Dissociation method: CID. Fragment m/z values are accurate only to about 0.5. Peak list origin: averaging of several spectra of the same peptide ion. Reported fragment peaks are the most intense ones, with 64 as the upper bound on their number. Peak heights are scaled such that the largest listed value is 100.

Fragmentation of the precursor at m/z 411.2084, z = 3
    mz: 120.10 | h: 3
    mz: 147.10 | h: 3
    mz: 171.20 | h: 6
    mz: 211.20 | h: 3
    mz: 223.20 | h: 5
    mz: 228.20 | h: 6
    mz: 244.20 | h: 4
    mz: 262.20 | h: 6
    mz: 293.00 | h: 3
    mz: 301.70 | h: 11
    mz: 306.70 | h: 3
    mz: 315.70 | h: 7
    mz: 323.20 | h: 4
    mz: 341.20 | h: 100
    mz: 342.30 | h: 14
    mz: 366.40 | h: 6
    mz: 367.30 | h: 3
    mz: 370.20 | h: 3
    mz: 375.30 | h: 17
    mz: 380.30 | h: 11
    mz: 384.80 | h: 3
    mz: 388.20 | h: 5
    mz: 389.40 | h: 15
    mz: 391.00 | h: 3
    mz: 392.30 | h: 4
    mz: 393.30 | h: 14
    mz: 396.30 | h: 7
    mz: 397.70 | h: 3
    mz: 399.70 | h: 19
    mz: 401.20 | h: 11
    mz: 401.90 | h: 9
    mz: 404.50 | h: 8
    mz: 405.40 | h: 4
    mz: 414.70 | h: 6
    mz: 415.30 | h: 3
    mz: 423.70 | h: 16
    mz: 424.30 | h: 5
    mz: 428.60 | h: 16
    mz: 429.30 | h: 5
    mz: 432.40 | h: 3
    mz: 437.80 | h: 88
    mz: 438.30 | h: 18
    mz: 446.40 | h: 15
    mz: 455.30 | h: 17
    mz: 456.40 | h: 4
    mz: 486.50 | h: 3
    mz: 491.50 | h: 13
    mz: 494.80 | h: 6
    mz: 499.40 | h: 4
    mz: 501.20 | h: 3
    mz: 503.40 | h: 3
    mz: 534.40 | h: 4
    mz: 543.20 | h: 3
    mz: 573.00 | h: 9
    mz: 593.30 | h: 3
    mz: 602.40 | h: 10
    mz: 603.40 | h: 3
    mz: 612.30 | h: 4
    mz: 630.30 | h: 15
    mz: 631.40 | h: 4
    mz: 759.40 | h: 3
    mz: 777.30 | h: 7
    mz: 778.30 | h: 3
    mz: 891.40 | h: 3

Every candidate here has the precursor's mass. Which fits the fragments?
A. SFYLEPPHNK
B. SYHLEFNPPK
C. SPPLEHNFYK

Candidate B. Number of matched b and y ions: 7 for A, 21 for B and 4 for C.

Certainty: secure
Identified fragments:
ion	m/z
imm F	120.10
y1	147.10
a2	223.20
y2	244.20
y5²⁺	301.70
b5²⁺	315.70
y3-H2O	323.20
y3	341.20
b3-H2O	370.20
b6-H2O²⁺	380.30
b3	388.20
b6²⁺	389.40
b7²⁺	446.40
y4	455.30
y4 iso1	456.40
y8²⁺	491.50
b8²⁺	494.80
b4	501.20
y9²⁺	573.00
y5	602.40
y5 iso1	603.40
b5-H2O	612.30
b5	630.30
b5 iso1	631.40
b6-H2O	759.40
b6	777.30
b6 iso1	778.30
b7	891.40